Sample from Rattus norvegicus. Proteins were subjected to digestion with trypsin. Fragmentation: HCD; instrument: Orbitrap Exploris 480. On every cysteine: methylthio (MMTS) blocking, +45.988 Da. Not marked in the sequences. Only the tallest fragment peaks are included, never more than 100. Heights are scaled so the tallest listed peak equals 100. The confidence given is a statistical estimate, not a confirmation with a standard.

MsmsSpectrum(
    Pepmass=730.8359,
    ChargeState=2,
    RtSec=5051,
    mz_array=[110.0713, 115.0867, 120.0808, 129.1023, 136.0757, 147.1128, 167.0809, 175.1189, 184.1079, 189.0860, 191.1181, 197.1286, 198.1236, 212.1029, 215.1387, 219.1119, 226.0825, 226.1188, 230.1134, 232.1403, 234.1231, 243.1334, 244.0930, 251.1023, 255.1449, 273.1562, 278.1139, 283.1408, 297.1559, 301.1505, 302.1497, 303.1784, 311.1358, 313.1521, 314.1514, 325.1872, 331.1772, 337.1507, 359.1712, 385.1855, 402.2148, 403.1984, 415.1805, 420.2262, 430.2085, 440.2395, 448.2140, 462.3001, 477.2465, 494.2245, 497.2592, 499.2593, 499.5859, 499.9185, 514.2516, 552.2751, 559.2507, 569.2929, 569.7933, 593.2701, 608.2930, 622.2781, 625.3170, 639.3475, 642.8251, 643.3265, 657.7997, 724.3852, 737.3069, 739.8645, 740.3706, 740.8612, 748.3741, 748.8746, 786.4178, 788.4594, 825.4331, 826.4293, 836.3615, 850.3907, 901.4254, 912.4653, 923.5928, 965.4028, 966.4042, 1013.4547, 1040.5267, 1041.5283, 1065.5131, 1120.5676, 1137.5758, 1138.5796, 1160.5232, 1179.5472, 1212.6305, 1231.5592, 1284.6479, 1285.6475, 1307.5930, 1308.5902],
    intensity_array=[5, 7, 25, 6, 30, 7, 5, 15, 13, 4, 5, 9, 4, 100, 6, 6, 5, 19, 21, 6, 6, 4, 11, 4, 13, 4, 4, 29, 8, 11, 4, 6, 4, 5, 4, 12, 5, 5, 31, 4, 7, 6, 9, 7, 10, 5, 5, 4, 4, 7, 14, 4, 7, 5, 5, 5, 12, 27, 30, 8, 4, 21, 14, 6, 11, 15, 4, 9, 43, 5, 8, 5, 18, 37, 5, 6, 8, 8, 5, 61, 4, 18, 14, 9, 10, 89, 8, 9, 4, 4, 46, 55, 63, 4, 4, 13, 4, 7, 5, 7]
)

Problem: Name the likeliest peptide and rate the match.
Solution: AGTAFYIDQCAVR [confident]

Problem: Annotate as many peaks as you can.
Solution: 120.0808 is immonium F; 136.0757 is immonium Y; 175.1189 is y1; 191.1181 is internal AF-CO; 212.1029 is b3-H2O; 219.1119 is internal AF; 230.1134 is b3; 244.0930 is internal DQ; 273.1562 is a4; 283.1408 is b4-H2O; 301.1505 is b4; 420.2262 is a5; 430.2085 is b5-H2O; 448.2140 is b5; 494.2245 is y4; 593.2701 is b6-H2O; 622.2781 is y5; 657.7997 is y11-H2O²⁺; 737.3069 is y6; 850.3907 is y7; 1013.4547 is y8; 1160.5232 is y9; 1231.5592 is y10

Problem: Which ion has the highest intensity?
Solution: m/z 212.1029 corresponds to b3-H2O, i.e. the first 3 residues (AGT), charge 1+ after loss of water.

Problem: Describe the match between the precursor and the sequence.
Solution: With a calculated m/z of 730.8367, the error comes to -1.1 ppm.

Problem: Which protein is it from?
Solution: von Willebrand factor A domain-containing protein 8 (Vwa8, A0A0G2K3W1), residues 152 to 164.

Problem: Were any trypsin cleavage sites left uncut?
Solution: Zero.